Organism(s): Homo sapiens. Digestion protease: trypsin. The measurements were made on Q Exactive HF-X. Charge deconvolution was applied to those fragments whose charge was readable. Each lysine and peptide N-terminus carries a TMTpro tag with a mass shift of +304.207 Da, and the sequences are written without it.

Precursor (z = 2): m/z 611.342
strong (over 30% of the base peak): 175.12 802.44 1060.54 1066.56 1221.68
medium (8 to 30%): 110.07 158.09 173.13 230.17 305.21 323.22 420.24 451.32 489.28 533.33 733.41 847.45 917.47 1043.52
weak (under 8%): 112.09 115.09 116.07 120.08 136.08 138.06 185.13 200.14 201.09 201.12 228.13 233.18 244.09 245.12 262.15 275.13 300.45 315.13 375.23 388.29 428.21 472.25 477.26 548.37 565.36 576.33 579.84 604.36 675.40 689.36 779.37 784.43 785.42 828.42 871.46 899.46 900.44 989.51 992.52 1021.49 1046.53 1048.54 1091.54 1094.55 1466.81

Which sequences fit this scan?
N(+0.98)LAENISR
Est. probability: 0.99
Other candidates: none close

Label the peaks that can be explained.
802.44  y7
175.12  y1
1221.68  precursor
420.24  b1
489.28  y4
847.45  b5
305.21  cleaved tag
173.13  IS-28 internal
158.09  y1-17
533.33  b2
733.41  b4
245.12  y2-17
604.36  b3
112.09  imm(R-17)
262.15  y2
428.21  LAEN internal
689.36  y6
315.13  AEN internal
201.12  IS internal
472.25  y4-17
244.09  EN internal
784.43  y7-18
201.09  AE internal
375.23  y3
785.42  y7-17
228.13  NI internal
200.14  NI-28 internal
185.13  LA internal